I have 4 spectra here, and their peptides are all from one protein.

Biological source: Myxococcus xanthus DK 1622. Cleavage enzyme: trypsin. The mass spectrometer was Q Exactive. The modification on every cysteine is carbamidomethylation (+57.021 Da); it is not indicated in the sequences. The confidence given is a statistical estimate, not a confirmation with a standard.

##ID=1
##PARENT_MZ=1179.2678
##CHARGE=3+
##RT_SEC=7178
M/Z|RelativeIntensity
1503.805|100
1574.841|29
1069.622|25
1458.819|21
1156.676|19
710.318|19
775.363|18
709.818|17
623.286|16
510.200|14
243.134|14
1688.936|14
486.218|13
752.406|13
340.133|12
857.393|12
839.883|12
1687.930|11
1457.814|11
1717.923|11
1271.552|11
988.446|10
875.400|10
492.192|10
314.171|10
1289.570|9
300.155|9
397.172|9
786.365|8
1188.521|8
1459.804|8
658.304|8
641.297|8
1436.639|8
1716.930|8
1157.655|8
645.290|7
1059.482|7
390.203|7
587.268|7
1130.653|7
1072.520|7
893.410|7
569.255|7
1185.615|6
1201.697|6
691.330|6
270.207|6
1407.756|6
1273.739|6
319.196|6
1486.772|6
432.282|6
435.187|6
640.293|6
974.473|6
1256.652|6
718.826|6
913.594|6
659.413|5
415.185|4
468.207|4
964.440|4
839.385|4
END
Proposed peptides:
1. EVDAATAQAMAETFLEAVIAPSYSPEALQVLATK, probability 0.99
Fragment assignments: 243.134 = LE internal | 300.155 = EAV internal | 314.171 = LEA internal | 319.196 = y3+ | 390.203 = FLE internal | 397.172 = b4-H2O+ | 415.185 = b4+ | 432.282 = y4+ | 435.187 = PSYS internal | 468.207 = b5-H2O+ | 486.218 = b5+ | 569.255 = b6-H2O+ | 587.268 = b6+ | 640.293 = b7-H2O+ | 658.304 = b7+ | 659.413 = y6+ | 752.406 = y14++ | 786.365 = b8+ | 839.385 = b9-H2O+ | 857.393 = b9+ | 988.446 = b10+ | 1059.482 = b11+ | 1069.622 = y10+ | 1188.521 = b12+ | 1271.552 = b13-H2O+ | 1289.570 = b13+ | 1436.639 = b14+ | 1486.772 = y14-NH3+ | 1503.805 = y14+ | 1574.841 = y15+ | 1687.930 = y16+ | 1688.936 = y16+ iso1

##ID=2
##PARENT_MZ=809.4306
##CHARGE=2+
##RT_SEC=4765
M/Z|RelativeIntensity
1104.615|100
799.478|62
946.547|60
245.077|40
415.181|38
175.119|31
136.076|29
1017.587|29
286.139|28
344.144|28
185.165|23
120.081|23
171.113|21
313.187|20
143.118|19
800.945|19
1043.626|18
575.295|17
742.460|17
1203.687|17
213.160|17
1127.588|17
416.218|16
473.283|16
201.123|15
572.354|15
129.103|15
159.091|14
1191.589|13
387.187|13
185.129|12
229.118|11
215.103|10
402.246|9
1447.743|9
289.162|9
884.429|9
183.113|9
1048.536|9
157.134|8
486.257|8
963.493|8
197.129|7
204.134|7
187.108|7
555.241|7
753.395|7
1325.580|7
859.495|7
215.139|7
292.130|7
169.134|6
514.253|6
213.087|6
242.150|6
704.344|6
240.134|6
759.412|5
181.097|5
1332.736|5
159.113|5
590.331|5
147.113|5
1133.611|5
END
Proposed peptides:
1. AVDEVSAFGGIVALNR, probability 0.99
Fragment assignments: 120.081 = F immonium | 143.118 = a2+ | 157.134 = AL-CO internal | 159.113 = VS-CO internal | 171.113 = b2+ | 175.119 = y1+ | 185.129 = AL internal | 185.165 = IV-CO internal | 187.108 = VS internal | 201.123 = EV-CO internal | 213.160 = IV internal | 215.103 = VD internal | 229.118 = EV internal | 245.077 = DE internal | 286.139 = b3+ | 289.162 = y2+ | 344.144 = VDE internal | 387.187 = a4+ | 402.246 = y3+ | 415.181 = b4+ | 473.283 = y4+ | 486.257 = a5+ | 514.253 = b5+ | 572.354 = y5+ | 742.460 = y7+ | 799.478 = y8+ | 946.547 = y9+ | 1017.587 = y10+ | 1104.615 = y11+ | 1203.687 = y12+ | 1332.736 = y13+ | 1447.743 = y14+

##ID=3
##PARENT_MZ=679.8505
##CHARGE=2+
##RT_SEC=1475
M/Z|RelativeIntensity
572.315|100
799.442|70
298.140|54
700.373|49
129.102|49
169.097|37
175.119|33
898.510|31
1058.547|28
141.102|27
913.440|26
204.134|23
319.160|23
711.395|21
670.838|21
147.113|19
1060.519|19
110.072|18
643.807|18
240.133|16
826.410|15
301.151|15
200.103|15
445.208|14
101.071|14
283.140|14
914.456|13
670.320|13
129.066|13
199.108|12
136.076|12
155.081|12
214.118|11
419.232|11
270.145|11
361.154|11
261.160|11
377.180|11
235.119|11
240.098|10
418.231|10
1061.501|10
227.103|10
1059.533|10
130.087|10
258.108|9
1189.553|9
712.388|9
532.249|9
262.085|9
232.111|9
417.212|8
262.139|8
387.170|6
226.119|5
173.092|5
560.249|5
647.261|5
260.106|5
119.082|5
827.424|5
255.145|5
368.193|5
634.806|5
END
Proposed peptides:
1. AGATCVVQPGGSVR, probability 0.90
Fragment assignments: 101.071 = a2+ | 129.066 = b2+ | 175.119 = y1+ | 200.103 = b3+ | 283.140 = b4-H2O+ | 301.151 = b4+ | 361.154 = TCV internal | 560.249 = b6+ | 572.315 = y6+ | 670.838 = prec-H2O++ | 700.373 = y7+ | 799.442 = y8+ | 898.510 = y9+ | 1058.547 = y10+

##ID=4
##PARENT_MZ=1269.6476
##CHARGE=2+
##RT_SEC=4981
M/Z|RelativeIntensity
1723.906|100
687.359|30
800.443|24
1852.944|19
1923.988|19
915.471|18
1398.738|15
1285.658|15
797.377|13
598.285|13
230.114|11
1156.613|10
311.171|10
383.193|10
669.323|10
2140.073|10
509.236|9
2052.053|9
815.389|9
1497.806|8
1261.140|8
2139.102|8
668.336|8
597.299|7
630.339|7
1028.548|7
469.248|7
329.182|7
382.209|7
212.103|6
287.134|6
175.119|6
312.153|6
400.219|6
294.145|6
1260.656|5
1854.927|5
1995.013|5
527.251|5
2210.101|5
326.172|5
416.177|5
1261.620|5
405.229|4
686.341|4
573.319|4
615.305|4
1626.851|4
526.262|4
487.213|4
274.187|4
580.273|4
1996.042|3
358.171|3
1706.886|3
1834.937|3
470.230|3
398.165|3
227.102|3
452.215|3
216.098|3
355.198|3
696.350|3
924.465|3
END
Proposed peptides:
1. QTVASGAAEPEVIEQIDIGGPAMVR, probability 0.99
Fragment assignments: 175.119 = y1+ | 212.103 = b2-H2O+ | 216.098 = ASG internal | 227.102 = EP internal | 230.114 = b2+ | 274.187 = y2+ | 287.134 = ASGA internal | 311.171 = b3-H2O+ | 312.153 = b3-NH3+ | 326.172 = PEV internal | 329.182 = b3+ | 382.209 = b4-H2O+ | 383.193 = b4-NH3+ | 400.219 = b4+ | 405.229 = y3+ | 470.230 = b5-NH3+ | 526.262 = b6-H2O+ | 527.251 = b6-NH3+ | 573.319 = y5+ | 597.299 = b7-H2O+ | 598.285 = b7-NH3+ | 615.305 = b7+ | 630.339 = y6+ | 668.336 = b8-H2O+ | 669.323 = b8-NH3+ | 686.341 = b8+ | 687.359 = y7+ | 797.377 = b9-H2O+ | 800.443 = y8+ | 815.389 = b9+ | 915.471 = y9+ | 1028.548 = y10+ | 1156.613 = y11+ | 1261.140 = prec-NH3++ | 1285.658 = y12+ | 1398.738 = y13+ | 1497.806 = y14+ | 1626.851 = y15+ | 1706.886 = y16-NH3+ | 1723.906 = y16+ | 1852.944 = y17+ | 1923.988 = y18+ | 1995.013 = y19+ | 2052.053 = y20+ | 2210.101 = y22+

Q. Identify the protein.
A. Bifunctional purine biosynthesis protein PurH (purH, Q1D898).

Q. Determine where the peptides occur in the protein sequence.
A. QTVASGAAEPEVIEQIDIGGPAMVR (105-129), AVDEVSAFGGIVALNR (294-309), EVDAATAQAMAETFLEAVIAPSYSPEALQVLATK (310-343), AGATCVVQPGGSVR (476-489).

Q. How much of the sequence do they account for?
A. 89 of its 514 residues (17%).